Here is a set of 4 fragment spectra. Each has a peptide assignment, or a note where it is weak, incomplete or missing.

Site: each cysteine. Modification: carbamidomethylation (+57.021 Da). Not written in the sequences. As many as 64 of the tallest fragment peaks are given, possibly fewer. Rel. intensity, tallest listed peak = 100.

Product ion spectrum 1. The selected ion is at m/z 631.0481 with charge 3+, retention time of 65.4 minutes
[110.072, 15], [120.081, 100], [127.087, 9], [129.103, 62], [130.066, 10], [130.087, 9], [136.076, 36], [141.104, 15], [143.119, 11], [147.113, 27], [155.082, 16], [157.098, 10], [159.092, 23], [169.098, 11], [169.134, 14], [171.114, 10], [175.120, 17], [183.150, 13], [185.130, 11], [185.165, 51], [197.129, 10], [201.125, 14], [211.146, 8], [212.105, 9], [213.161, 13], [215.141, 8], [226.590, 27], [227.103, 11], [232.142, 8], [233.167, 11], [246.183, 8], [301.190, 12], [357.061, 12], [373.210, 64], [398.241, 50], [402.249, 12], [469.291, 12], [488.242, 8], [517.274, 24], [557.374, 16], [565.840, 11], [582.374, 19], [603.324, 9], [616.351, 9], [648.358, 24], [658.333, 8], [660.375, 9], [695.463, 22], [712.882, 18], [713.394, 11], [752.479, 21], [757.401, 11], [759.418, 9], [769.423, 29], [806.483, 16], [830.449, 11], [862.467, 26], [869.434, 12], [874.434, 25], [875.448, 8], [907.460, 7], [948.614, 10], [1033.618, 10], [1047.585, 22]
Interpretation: RIAQIIGPVLDVAFPPGK
P(correct): 99%
Modified residues: none | Elemental formula: C89H147N23O22 | Calculated monoisotopic mass: 1890.1091 Da | Precursor mass error: +7.1 ppm | Intensity explained: 32%
Annotation: 147.11 y1, 301.19 y3, 398.24 y4, 616.35 y6, 830.45 y8, 469.29 b4, 582.37 b5, 695.46 b6, 752.48 b7, 948.61 b9, 129.10 y1-H2O, 130.09 y1-NH3, 127.09 b2-NH3++, 120.08 imm. F

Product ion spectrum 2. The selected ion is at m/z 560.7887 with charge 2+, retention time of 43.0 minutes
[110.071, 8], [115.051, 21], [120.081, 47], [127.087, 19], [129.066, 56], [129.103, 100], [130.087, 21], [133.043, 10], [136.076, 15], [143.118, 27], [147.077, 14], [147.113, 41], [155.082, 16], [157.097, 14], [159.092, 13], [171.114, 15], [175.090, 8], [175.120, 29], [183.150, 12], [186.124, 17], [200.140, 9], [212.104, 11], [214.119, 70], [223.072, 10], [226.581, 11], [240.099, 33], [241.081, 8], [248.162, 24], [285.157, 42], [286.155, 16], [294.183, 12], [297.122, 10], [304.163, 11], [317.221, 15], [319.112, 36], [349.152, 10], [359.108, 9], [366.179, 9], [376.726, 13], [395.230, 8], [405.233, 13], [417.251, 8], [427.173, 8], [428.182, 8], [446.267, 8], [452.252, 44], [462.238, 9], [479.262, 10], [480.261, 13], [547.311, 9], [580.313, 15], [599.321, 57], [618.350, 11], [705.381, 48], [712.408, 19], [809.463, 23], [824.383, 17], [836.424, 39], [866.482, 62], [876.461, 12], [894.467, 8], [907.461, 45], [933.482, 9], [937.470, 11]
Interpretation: (+43.01)-AVAMSATEGLK
P(correct): 85%
Not ruled out: another sequence or form, probability 15%
Modified residues: carbamylation on the N-terminus | Elemental formula: C46H81N13O17S | Calculated monoisotopic mass: 1119.5594 Da | Precursor mass error: +3.1 ppm | Intensity explained: 35%
Annotation: 147.11 y1, 317.22 y3, 446.27 y4, 547.31 y5, 618.35 y6, 705.38 y7, 836.42 y8, 907.46 y9, 115.05 b1, 214.12 b2, 285.16 b3, 129.10 y1-H2O, 130.09 y1-NH3, 186.12 a2

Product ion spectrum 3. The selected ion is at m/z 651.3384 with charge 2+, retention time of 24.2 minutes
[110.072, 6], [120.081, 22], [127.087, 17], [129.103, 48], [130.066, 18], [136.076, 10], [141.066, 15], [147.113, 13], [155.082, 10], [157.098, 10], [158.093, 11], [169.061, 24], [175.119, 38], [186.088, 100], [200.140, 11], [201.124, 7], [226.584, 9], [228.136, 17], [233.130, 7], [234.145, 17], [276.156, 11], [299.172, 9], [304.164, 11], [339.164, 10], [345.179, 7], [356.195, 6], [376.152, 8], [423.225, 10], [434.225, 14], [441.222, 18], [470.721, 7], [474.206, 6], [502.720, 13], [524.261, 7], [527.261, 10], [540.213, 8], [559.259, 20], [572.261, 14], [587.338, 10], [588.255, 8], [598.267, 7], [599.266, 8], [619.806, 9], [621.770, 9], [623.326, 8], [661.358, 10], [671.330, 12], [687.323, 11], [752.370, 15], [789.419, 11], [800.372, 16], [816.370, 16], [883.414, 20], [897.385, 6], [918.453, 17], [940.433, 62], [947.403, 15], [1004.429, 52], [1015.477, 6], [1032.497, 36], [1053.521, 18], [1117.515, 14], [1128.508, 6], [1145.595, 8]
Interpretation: GVINEQNLAESK
P(correct): 50%
Not ruled out: GVINEQNIAESK, probability 50%
The I/L forms fit the peaks equally well.
Annotation (best match): 147.11 y1, 234.15 y2, 434.23 y4, 661.36 y6, 789.42 y7, 918.45 y8, 1032.50 y9, 157.10 b2, 345.18 y3-H2O, 1015.48 y9-NH3, 129.10 a2, 299.17 int(NLA), 356.20 int(QNL)

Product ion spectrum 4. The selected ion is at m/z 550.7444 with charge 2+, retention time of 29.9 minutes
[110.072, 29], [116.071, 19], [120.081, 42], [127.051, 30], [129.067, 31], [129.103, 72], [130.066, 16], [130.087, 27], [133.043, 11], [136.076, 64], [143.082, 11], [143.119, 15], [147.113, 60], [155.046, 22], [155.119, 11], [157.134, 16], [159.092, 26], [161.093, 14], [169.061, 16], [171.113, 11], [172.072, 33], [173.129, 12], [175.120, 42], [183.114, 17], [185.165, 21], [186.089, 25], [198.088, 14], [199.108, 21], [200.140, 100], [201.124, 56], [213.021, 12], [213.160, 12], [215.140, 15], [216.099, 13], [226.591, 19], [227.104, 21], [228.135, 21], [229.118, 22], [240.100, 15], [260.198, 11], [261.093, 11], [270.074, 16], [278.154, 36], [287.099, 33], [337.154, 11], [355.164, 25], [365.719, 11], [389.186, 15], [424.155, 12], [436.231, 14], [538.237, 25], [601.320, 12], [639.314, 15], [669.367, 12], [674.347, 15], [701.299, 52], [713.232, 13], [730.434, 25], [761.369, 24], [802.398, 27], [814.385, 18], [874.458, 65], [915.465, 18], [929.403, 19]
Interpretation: GNDLYMEMK
P(correct): 99%
Modified residues: none | Elemental formula: C46H73N11O16S2 | Calculated monoisotopic mass: 1099.4678 Da | Precursor mass error: +5.8 ppm | Intensity explained: 32%
Annotation: 147.11 y1, 278.15 y2, 538.24 y4, 701.30 y5, 814.39 y6, 929.40 y7, 172.07 b2, 287.10 b3, 129.10 y1-H2O, 130.09 y1-NH3, 389.19 y3-H2O, 155.05 b2-NH3, 270.07 b3-NH3, 424.16 int(YME), 136.08 imm. Y

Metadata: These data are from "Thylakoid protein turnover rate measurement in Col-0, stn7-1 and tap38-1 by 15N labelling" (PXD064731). The sample was obtained from Arabidopsis thaliana. Sample details: strain: Col-0; genotype: wild type; treatment: 15N metabolic labelling. enzyme=trypsin. The measurements used Orbitrap Exploris 240 as the mass spectrometer and HCD for fragmentation.